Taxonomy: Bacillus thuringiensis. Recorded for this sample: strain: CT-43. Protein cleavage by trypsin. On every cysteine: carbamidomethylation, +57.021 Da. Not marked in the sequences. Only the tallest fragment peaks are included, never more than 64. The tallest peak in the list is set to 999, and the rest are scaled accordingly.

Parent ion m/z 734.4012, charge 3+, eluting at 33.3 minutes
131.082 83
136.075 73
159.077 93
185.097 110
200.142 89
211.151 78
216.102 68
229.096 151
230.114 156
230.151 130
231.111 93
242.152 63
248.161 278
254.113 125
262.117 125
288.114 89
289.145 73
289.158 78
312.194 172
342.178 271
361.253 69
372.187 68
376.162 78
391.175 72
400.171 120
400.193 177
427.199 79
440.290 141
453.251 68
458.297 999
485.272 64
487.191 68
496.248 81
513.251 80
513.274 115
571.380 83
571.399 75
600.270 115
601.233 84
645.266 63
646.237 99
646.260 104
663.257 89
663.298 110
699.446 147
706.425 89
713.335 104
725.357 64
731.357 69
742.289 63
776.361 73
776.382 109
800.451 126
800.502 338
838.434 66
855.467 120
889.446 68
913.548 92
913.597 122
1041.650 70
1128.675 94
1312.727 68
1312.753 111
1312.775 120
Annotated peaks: [(131.082, "a2+"), (159.077, "b2+"), (230.151, "y2-H2O+"), (248.161, "y2+"), (288.114, "b3+"), (312.194, "int PLT"), (342.178, "int NNI"), (376.162, "int FNN"), (440.290, "y4-H2O+"), (458.297, "y4+"), (571.380, "y5+"), (645.266, "b6-H2O+"), (646.237, "b6-NH3+"), (699.446, "y6+"), (776.361, "b7+"), (800.502, "y7+"), (889.446, "b8+"), (1041.650, "y9+"), (1128.675, "y10+"), (1312.753, "y12+")]
Hits:
#1 SAEFNNIIPSSQITQIPLTK | confident
Mods: none
Chemical formula: C98H161N25O32
Mass error: +3.6 ppm
Explained intensity: 46%
Bonds covered: 11 of 19
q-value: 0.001
Neutral mass: 2200.182 Da